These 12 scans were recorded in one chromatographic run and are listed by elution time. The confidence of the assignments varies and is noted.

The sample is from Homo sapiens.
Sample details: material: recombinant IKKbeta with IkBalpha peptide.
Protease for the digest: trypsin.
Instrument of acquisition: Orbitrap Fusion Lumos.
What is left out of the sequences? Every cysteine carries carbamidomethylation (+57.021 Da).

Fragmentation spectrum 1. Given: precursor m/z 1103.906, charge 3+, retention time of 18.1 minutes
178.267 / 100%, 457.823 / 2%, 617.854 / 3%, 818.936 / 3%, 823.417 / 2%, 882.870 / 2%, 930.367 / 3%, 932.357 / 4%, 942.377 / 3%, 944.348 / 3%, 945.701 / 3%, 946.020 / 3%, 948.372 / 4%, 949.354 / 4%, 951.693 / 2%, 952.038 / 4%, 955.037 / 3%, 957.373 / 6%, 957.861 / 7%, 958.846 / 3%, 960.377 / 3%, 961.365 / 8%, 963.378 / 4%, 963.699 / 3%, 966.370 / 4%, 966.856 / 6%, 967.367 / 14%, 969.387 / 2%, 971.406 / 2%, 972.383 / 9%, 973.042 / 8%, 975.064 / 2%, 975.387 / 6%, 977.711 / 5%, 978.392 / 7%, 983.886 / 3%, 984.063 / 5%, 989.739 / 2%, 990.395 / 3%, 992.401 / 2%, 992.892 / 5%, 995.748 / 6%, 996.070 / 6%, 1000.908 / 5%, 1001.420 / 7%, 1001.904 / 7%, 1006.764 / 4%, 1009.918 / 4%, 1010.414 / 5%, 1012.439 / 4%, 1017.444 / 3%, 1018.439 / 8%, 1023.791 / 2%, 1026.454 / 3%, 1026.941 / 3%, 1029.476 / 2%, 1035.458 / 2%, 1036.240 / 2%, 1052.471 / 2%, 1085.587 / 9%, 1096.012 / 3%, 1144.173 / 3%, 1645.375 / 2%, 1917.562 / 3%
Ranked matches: no confident match

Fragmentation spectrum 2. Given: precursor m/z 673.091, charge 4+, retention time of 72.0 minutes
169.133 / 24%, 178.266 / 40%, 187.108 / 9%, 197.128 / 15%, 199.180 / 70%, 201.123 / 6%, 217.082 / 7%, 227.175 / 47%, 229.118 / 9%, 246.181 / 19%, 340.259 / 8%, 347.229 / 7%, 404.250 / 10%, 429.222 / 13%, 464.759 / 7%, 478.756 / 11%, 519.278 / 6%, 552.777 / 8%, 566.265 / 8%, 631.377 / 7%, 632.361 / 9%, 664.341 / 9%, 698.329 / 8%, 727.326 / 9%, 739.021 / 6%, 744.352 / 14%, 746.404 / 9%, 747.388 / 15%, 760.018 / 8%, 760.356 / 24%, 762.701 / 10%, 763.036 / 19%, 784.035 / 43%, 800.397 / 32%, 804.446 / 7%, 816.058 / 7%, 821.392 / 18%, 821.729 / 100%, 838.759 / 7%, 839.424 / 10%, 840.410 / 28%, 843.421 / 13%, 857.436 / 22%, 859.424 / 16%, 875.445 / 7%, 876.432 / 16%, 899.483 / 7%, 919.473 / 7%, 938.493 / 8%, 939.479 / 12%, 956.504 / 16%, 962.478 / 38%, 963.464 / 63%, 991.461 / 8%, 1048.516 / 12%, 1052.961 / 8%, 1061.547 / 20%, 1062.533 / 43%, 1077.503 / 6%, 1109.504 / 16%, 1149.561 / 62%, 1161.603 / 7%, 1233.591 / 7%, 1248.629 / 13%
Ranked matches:
1) LLLAWREM(ox)EQAVELCGRENEVK	0.90
Protein's organism: Homo sapiens
Assignments:
y2: 246.181
y8: 991.461
y9^2+: 552.777
y10: 1233.591
y17^3+: 698.329
y18^3+: 760.356
y19^3+: 784.035
y20^3+: 821.729
y21^3+: 859.424
b2: 227.175
b3: 340.259
b19-NH3^2+: 1149.561
a2: 199.180

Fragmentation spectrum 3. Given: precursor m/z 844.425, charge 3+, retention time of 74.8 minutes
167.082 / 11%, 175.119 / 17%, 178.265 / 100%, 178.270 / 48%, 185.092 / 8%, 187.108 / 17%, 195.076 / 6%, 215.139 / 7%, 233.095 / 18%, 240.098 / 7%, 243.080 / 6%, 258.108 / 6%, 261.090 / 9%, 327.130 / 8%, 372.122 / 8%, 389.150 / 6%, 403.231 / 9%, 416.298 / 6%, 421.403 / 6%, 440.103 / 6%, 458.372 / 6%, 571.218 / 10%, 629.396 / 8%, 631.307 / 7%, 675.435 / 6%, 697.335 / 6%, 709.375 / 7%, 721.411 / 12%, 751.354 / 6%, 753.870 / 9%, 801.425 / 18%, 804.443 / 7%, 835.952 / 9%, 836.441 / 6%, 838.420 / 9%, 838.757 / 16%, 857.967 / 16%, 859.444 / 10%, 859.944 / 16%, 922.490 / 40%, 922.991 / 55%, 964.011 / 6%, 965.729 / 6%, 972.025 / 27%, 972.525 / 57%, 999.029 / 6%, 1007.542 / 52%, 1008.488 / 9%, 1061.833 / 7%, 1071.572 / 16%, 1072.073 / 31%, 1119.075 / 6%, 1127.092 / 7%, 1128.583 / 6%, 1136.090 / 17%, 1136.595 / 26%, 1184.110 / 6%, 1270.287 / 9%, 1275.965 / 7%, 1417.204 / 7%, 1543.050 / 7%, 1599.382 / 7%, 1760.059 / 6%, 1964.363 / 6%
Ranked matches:
1) EMEQAVELCGRENEVKLLVER	0.99
Protein's organism: Homo sapiens
Assignments:
y1: 175.119
y3: 403.231
y5: 629.396
y12^2+: 721.411
y13^2+: 801.425
y14^2+: 857.967
y15^2+: 922.490
y16^2+: 972.025
y17^2+: 1007.542
y18^2+: 1071.572
y19^2+: 1136.090
b2: 261.090
b17^2+: 1008.488
y17-NH3^2+: 999.029
y19-H2O^2+: 1127.092
b2-H2O: 243.080
b3-H2O: 372.122
b5-H2O: 571.218
a2: 233.095
prec-H2O^3+: 838.420
prec-NH3^3+: 838.757
internal MEQ: 389.150
y15^2+ isotope: 922.991
y16^2+ isotope: 972.525
y18^2+ isotope: 1072.073
y19^2+ isotope: 1136.595

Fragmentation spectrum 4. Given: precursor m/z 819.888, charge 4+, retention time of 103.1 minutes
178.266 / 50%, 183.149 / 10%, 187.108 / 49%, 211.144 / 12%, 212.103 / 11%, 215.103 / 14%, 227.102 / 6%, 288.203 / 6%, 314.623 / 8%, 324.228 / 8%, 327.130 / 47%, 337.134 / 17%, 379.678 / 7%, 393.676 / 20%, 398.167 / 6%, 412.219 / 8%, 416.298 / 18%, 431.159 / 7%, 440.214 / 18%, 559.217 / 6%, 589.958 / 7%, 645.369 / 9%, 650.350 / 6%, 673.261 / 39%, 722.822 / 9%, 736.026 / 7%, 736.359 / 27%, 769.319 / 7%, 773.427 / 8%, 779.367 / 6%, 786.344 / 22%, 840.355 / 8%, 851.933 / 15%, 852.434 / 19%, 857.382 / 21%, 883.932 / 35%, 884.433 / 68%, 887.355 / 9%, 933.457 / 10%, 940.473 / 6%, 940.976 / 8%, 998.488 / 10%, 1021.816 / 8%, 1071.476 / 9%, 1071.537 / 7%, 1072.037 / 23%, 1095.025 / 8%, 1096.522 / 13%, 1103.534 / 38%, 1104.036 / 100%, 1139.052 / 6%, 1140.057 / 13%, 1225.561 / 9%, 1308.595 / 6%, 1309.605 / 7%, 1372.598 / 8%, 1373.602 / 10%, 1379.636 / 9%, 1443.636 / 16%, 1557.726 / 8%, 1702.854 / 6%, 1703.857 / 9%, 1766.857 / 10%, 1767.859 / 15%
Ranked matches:
1) DVPEGM(ox)QNLAPNDLPLLAM(ox)EYCQGGDLRK	0.98
Protein's organism: Homo sapiens
Assignments:
y3: 416.298
y6: 645.369
y7: 773.427
y8: 933.457
y9: 1096.522
y10: 1225.561
y11: 1372.598
y12: 1443.636
y15: 1766.857
y15^2+: 883.932
y16^2+: 940.473
y19^2+: 1103.534
y19^3+: 736.026
y20^2+: 1139.052
b2: 215.103
b8: 887.355
b10: 1071.476
y11-CH4SO: 1308.595
y12-CH4SO: 1379.636
y15-CH4SO: 1702.854
y15-CH4SO^2+: 851.933
y19-CH4SO^2+: 1071.537
y19-NH3^2+: 1095.025
a2: 187.108
internal LPL: 324.228
internal PND: 327.130
internal APND: 398.167
internal PEGM(ox): 431.159
internal PNDL: 440.214
internal PEGM(ox)Q: 559.217
internal PNDLPL: 650.350
internal PEGM(ox)QN: 673.261
y15-CH4SO^2+ isotope: 852.434
y15^2+ isotope: 884.433
y16^2+ isotope: 940.976
y11-CH4SO isotope: 1309.605
y11 isotope: 1373.602
y15-CH4SO isotope: 1703.857
y15 isotope: 1767.859

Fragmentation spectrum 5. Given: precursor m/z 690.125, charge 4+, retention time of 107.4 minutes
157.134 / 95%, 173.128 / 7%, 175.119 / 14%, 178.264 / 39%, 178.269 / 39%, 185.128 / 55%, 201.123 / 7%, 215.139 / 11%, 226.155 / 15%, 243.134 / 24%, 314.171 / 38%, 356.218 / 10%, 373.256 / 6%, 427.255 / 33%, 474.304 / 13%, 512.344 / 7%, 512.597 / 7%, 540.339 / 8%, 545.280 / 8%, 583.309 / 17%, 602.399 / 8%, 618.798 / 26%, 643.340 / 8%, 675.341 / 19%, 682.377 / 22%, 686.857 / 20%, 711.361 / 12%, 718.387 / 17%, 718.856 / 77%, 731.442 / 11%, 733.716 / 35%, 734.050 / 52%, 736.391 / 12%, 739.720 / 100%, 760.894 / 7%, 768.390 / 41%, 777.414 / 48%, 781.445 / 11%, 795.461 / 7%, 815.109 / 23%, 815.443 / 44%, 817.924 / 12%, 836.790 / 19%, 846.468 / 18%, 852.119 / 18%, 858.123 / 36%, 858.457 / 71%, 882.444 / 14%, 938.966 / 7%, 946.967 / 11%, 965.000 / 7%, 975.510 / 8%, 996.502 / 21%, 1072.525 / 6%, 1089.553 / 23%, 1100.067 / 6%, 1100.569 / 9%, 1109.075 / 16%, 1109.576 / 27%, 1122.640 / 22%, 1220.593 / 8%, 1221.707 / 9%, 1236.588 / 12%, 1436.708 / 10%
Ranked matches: unidentified

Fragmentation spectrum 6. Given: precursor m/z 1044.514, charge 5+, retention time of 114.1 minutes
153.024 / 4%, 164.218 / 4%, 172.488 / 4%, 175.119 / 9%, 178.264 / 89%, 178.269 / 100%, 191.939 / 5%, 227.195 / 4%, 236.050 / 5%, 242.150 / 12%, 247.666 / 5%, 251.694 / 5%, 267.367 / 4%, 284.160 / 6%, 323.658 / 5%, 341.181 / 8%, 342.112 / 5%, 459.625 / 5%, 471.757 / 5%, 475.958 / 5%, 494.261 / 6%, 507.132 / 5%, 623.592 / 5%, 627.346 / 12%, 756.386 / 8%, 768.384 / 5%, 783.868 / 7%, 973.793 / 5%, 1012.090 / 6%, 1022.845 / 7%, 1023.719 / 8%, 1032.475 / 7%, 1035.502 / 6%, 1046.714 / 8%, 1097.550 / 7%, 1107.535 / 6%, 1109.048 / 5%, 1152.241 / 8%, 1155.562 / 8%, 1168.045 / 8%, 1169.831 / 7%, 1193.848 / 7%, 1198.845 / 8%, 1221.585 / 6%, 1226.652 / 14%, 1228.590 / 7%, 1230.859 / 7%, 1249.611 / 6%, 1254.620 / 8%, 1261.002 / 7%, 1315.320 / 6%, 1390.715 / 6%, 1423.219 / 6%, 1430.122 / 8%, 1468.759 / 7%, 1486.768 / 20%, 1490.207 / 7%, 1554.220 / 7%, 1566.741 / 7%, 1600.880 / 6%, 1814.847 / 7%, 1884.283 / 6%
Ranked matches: none found

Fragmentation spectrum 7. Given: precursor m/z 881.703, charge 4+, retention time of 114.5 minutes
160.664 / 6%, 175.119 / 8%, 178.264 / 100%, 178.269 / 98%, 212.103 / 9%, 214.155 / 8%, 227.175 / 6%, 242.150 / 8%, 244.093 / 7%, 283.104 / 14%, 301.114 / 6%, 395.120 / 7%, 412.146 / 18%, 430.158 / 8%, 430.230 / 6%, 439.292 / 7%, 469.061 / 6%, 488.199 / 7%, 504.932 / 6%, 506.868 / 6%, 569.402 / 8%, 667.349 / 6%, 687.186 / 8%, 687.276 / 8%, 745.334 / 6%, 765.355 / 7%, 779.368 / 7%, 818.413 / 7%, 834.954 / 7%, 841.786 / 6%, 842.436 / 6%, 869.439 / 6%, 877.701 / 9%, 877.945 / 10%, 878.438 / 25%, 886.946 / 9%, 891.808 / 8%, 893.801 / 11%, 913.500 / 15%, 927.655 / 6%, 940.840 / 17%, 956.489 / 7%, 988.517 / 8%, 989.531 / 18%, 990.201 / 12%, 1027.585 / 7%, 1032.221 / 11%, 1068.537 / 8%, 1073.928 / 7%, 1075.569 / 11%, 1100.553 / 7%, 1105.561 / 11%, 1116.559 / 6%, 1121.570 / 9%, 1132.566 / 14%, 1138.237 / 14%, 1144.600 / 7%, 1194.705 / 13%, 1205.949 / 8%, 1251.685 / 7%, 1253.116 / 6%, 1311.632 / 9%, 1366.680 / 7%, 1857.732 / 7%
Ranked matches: no peptide assigned

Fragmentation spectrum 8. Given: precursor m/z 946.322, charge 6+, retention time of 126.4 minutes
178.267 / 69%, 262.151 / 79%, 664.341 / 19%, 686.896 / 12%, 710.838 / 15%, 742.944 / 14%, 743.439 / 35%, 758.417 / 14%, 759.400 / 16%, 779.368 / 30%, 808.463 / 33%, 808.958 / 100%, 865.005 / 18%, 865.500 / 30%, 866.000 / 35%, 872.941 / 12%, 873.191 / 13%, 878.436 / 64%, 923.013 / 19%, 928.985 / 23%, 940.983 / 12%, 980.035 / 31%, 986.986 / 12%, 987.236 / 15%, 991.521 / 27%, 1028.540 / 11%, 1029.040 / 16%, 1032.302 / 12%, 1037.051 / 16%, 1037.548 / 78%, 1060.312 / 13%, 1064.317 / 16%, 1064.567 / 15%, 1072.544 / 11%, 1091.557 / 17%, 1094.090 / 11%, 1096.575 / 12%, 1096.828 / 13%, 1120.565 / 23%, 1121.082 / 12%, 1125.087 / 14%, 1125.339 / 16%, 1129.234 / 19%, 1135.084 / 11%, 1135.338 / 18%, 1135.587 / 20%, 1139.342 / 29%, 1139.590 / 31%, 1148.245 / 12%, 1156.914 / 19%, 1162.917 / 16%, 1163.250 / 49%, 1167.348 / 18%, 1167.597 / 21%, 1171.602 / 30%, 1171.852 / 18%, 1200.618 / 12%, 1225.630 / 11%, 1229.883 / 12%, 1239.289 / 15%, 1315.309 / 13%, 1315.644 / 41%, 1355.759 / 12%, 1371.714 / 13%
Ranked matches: no peptide assigned

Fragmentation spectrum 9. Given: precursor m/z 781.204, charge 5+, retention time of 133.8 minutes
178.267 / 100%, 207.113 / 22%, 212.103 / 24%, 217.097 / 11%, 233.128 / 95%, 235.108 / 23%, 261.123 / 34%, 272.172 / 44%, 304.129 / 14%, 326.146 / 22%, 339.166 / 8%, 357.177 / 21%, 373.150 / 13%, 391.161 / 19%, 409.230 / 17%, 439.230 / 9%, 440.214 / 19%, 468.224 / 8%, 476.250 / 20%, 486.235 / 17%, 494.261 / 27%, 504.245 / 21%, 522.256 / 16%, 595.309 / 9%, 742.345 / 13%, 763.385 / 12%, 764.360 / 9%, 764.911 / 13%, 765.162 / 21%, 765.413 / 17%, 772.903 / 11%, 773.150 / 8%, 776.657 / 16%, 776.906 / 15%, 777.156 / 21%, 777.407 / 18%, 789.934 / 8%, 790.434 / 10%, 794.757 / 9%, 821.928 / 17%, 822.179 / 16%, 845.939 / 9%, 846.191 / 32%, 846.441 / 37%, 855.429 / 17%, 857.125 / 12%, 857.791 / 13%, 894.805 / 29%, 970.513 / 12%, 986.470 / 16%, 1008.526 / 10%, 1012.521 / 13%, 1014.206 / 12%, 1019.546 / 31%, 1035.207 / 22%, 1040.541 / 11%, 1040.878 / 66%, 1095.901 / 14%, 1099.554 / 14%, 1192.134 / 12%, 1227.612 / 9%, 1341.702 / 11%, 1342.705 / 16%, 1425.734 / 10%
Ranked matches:
1) FSSSLPYPNNLNSVLAERLEKW(ox)LQLMLM(ox)WHPR	0.85
Protein's organism: Homo sapiens
Assignments:
y2: 272.172
y3: 409.230
y4: 595.309
y5: 742.345
y6: 855.429
y7: 986.470
y8: 1099.554
y9: 1227.612
y18^3+: 794.757
y21^2+: 1341.702
y21^3+: 894.805
y23^3+: 970.513
y24^3+: 1008.526
y25^3+: 1040.878
b2: 235.108
b5: 522.256
b2-H2O: 217.097
b3-H2O: 304.129
b4-H2O: 391.161
b5-H2O: 504.245
b7-H2O: 764.360
a2: 207.113
a5: 494.261
internal PNN: 326.146
internal PNNL: 439.230

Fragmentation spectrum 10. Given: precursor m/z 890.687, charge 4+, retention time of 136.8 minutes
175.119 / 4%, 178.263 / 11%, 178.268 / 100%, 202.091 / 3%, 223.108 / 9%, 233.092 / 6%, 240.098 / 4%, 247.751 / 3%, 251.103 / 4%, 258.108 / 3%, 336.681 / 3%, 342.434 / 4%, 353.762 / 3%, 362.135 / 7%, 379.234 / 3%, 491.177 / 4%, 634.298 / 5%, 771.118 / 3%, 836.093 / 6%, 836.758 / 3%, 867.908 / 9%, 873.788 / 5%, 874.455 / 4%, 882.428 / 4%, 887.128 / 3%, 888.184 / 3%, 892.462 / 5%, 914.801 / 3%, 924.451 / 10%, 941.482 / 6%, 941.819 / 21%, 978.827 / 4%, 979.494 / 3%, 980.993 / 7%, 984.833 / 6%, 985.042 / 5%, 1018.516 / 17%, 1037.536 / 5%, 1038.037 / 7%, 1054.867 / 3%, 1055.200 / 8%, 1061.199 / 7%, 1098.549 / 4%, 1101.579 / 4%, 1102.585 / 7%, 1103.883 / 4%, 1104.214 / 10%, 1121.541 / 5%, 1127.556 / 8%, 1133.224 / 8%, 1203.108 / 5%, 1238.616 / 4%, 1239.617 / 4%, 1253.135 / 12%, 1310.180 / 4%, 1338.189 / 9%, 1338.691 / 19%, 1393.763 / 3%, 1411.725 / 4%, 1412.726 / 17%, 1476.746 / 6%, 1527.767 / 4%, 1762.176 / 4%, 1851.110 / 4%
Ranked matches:
1) YSEQTEFGITSDKLLLAWREMEQAVELCGR	0.90
Protein's organism: Homo sapiens
Assignments:
y1: 175.119
y5: 634.298
y14^2+: 867.908
y15^2+: 924.451
y16^2+: 980.993
y17^2+: 1037.536
y18^2+: 1101.579
y21^2+: 1253.135
y23^2+: 1338.189
y23^3+: 892.462
y24^2+: 1411.725
y24^3+: 941.482
y28^3+: 1103.883
b2: 251.103
b2-H2O: 233.092
b3-H2O: 362.135
b4-NH3: 491.177
a2: 223.108
y17^2+ isotope: 1038.037
y28^3+ isotope: 1104.214
y23^2+ isotope: 1338.691

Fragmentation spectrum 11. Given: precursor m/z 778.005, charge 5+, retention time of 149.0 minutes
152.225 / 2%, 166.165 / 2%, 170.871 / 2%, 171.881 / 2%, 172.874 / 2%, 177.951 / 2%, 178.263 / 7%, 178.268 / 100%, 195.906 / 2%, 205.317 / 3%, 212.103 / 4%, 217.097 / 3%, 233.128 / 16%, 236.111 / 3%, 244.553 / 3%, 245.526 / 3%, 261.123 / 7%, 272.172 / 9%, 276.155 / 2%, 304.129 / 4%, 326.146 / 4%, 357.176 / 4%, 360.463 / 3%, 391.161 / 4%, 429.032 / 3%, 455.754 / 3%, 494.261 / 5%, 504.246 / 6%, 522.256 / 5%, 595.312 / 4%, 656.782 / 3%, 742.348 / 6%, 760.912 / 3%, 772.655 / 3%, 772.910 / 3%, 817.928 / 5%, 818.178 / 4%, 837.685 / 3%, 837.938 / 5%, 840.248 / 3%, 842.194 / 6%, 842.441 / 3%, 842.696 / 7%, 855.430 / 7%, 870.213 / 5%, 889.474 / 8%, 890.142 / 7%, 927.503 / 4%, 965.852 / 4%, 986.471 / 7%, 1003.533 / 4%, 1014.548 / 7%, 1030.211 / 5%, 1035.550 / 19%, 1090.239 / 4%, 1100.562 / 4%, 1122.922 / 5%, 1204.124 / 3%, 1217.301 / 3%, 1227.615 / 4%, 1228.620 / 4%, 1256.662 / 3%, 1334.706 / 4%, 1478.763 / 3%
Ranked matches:
1) FSSSLPYPNNLNSVLAERLEKWLQLMLM(ox)WHPR	0.90
Protein's organism: Homo sapiens
Assignments:
y2: 272.172
y4: 595.312
y5: 742.348
y6: 855.430
y7: 986.471
y9: 1227.615
y21^3+: 889.474
y25^3+: 1035.550
b5: 522.256
b2-H2O: 217.097
b3-H2O: 304.129
b4-H2O: 391.161
b5-H2O: 504.246
a5: 494.261
internal PNN: 326.146
y9 isotope: 1228.620

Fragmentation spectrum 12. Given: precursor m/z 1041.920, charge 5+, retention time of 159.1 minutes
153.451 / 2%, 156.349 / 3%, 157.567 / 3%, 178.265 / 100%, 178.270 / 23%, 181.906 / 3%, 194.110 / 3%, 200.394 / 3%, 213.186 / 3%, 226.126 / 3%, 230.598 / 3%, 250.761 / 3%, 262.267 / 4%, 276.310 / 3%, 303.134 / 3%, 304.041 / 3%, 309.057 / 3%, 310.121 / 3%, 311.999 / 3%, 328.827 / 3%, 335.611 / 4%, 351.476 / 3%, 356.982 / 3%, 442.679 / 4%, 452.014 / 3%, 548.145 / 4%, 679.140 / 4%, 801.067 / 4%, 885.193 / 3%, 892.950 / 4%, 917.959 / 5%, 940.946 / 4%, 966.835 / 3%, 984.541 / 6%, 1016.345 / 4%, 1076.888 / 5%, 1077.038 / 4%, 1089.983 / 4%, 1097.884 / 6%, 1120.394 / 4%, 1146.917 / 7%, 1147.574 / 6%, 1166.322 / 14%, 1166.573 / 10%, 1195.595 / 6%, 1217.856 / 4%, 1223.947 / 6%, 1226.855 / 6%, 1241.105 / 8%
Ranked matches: unidentified